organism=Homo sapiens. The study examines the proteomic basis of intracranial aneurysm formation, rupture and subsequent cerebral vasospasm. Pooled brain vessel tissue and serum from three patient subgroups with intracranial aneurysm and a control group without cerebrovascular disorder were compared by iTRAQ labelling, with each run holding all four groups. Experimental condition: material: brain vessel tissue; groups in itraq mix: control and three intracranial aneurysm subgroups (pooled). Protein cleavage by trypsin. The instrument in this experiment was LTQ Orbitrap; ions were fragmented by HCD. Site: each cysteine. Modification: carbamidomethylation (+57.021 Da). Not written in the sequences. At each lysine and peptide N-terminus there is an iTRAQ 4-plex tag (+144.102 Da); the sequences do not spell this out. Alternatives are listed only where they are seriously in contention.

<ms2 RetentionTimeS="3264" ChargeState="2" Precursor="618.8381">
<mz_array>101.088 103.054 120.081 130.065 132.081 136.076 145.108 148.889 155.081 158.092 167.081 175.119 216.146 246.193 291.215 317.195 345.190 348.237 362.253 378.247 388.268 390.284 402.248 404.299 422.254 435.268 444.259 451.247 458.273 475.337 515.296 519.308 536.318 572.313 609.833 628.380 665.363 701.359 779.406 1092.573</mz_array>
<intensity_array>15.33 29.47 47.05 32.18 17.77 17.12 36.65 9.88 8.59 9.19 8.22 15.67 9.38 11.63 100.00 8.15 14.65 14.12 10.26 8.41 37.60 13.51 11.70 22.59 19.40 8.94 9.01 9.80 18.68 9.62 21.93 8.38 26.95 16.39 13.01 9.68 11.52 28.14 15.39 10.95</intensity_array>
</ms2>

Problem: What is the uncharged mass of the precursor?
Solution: A neutral mass of 1235.662 Da follows from (m/z − 1.00728) × 2.

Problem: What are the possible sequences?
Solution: AELNEFLTR
Chance of being right: 0.99
Next best: -

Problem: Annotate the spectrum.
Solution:
120.081 → Imm-F
145.108 → cleaved tag
158.092 → y1-NH3+
175.119 → y1+
216.146 → b1+
317.195 → a2+
345.190 → b2+
458.273 → b3+
536.318 → y4+
572.313 → b4+
609.833 → prec-H2O++
665.363 → y5+
701.359 → b5+
779.406 → y6+

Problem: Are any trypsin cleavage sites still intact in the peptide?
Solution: No, none.